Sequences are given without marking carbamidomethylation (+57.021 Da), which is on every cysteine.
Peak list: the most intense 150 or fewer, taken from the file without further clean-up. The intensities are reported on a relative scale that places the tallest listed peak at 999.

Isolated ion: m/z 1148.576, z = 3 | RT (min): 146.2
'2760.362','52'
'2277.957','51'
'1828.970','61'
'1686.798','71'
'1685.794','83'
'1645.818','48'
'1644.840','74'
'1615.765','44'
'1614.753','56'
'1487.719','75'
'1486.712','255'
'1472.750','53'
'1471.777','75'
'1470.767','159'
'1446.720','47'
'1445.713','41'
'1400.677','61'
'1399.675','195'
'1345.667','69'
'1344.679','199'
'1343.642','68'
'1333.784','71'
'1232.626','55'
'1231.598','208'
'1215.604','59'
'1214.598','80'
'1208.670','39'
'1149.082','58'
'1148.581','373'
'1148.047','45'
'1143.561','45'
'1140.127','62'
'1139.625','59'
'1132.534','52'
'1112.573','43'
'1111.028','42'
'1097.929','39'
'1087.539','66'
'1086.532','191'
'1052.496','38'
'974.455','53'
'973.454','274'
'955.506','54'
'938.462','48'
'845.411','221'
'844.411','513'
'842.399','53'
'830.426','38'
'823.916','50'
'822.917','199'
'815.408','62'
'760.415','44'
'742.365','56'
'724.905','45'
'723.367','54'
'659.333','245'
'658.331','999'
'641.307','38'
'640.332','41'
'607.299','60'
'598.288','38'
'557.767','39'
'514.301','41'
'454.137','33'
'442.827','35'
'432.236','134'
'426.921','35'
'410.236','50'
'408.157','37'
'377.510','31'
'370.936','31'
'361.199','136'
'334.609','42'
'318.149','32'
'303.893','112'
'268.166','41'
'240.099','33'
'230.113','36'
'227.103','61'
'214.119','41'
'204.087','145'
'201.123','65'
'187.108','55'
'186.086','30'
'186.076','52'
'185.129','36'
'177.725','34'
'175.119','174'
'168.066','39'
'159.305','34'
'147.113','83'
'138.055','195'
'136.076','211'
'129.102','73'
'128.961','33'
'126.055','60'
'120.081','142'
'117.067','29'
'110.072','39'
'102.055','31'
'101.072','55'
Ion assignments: y1+ +R 175.119, y2+ +W 361.199, y3+ +A 432.236, y5+ +PE 658.331, y6+ +W 844.411, y7+ +E 973.454, y8+ +L 1086.532, y9+ +Q 1214.598, y11+ +GQ 1399.675, y12+ +S 1486.712, y13+ +Q 1614.753, y14+ +A 1685.794, b7+ 815.408, b10+ +ETS 1132.534, b11+ +V 1231.598, b12+ +L 1344.679, b13+ +T 1445.713, b13++ 723.367, b15+ +QA 1644.840, b15++ 822.917, b17+ +LA 1828.970, y5-NH3+ 641.307, b10-H2O++ 557.767, b11-H2O++ 607.299, int. AL 185.129, int. GQ 186.086, int. SV 187.108, int. PE 227.103, int. TQ 230.113, imm. Q 101.072, imm. E 102.055, y5+ 13C 659.333, y6+ 13C 845.411, y7+ 13C 974.455, y8+ 13C 1087.539, y9+ 13C 1215.604, y11+ 13C 1400.677, b13+ 13C 1446.720, y12+ 13C 1487.719, y13+ 13C 1615.765, y14+ 13C 1686.798
First choice: LRGMDLEETSVLTQALAQSGQQLEWPEAWR with an M+1 precursor
Probability correct: 0.90
Modifications: none; Theoretical neutral mass: 3441.6987 Da; Matched intensity: 59%; Bond coverage: 18 of 29; Organism: Homo sapiens; Order taken from the database: L1-E7, E8-S10, Q14-A15, G20-Q21, P26-E27

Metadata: Material from Homo sapiens was analysed. For digestion, trypsin was used. These are HCD spectra.